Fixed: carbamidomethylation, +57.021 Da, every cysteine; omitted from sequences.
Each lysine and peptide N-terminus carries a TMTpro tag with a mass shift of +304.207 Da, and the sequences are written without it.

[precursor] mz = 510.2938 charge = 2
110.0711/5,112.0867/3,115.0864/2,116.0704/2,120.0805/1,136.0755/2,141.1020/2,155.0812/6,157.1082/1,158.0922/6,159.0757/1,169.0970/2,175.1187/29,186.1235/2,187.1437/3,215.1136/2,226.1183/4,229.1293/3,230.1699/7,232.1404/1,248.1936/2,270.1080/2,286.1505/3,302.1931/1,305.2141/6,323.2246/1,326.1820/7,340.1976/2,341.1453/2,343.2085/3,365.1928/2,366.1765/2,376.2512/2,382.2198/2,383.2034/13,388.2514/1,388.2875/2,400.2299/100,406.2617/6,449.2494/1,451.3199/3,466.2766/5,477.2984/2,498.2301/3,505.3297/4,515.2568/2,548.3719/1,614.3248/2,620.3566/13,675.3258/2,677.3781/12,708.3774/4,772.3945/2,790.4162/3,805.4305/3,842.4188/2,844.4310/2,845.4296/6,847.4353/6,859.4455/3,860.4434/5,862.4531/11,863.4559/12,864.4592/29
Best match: TVDGPAR (confidence 99%)
Modifications: only the fixed ones | Molecular formula: C37[13C]7H75N11[15N]2O14 | Calculated mass: 1018.5732 Da | Precursor mass error: -0.1 ppm | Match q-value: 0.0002 | Protein: Furin (Furin, P23188) | Protein positions: 262-268 | Taxon: Mus musculus
Labelled peaks: y1 (175.1187), y3 (343.2085), y4 (400.2299), y5 (515.2568), y6 (614.3248), b1 (406.2617), b2 (505.3297), b3 (620.3566), b4 (677.3781), y1-H2O (157.1082), y1-NH3 (158.0922), y2-NH3 (229.1293), y3-NH3 (326.1820), y4-H2O (382.2198), y4-NH3 (383.2034), y5-NH3 (498.2301), internal PA-CO (141.1020), internal GP (155.0812), internal PA (169.0970), internal GPA (226.1183), internal DGP (270.1080), internal DGPA (341.1453), Imm-R-NH3 (112.0867), cleaved tag (305.2141)

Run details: Sample organism: Mus musculus. Sample conditions: material: chondrocytes; extract: total protein (unenriched); fraction: 05. The proteins were cleaved with trypsin. Spectra from Orbitrap Fusion Lumos.